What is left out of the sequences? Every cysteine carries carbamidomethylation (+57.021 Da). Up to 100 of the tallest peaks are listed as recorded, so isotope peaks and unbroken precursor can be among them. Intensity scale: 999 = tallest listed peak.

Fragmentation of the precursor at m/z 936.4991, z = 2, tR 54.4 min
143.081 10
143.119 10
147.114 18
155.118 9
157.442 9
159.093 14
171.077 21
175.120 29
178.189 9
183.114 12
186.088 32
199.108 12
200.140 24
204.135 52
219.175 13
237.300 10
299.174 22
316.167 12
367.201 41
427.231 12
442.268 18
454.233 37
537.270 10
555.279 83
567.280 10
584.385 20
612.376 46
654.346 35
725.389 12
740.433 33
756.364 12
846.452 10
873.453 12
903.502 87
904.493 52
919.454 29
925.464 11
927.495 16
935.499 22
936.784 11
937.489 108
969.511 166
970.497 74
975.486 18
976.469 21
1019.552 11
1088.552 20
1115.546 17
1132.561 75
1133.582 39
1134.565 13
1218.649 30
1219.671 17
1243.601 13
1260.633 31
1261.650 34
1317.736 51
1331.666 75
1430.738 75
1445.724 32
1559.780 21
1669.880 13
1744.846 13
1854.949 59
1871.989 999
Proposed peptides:
1. KALEGLQYPFAVTSYGK | confident
Modifications: none
Elemental formula: C88H134N20O25
Theoretical neutral mass: 1870.9829 Da
Mass error: +0.4 ppm
Matched intensity: 69%
Cleavages seen: 13 of 16
Observed mass: 1870.984 Da
Stretches of unproven order: K1-A2, G5-L6, P9-F10
Ions assigned:
y1	147.114
y2	204.135
y3	367.201
y4	454.233
y5	555.279
y6	654.346
y7	725.389
y9	969.511
y10	1132.561
y11	1260.633
y13	1430.738
y14	1559.780
b2	200.140
b4	442.268
b6	612.376
b7	740.433
b8	903.502
b11	1218.649
b12	1317.736
y5-H2O	537.270
y10-NH3	1115.546
y11-NH3	1243.601
b2-NH3	183.114
precursor-H2O(2+)	927.495
precursor	1871.989
int GLQ	299.174
int PFA	316.167

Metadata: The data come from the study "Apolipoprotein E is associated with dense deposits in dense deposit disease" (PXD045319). Organism of origin: Homo sapiens. Recorded for this sample: material: laser-microdissected glomeruli (FFPE kidney biopsy); clinical group: dense deposit disease. Proteins were subjected to digestion with trypsin.